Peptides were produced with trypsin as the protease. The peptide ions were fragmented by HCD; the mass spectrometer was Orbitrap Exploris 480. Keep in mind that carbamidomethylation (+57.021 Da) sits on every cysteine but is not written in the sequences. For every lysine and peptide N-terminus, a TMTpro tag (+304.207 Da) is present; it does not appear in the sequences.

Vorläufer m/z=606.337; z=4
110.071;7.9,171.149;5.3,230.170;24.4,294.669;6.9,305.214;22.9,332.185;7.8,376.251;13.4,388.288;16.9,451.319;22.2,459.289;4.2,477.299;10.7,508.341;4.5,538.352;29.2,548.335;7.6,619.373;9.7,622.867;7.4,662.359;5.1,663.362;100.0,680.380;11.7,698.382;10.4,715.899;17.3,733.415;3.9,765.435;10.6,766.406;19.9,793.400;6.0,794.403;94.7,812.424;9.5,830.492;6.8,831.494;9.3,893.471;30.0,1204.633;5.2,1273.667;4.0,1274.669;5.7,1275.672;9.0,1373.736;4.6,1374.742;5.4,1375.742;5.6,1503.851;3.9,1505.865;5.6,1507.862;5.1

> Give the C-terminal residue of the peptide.
K, that is, lysine.

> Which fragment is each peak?
451.319 (y1) | 538.352 (y2) | 698.382 (y3) | 812.424 (y4) | 622.867 (y5(2+)) | 680.380 (y6(2+)) | 715.899 (y7(2+)) | 765.435 (y8(2+)) | 376.251 (b1) | 477.299 (b2) | 663.362 (b4) | 794.403 (b5) | 893.471 (b6) | 459.289 (b2-H2O) | 766.406 (a5) | 548.335 (internal DK) | 619.373 (internal ADK) | 733.415 (internal ADKN) | 305.214 (intact tag)

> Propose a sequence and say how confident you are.
ATEGMVVADKNCSK (high)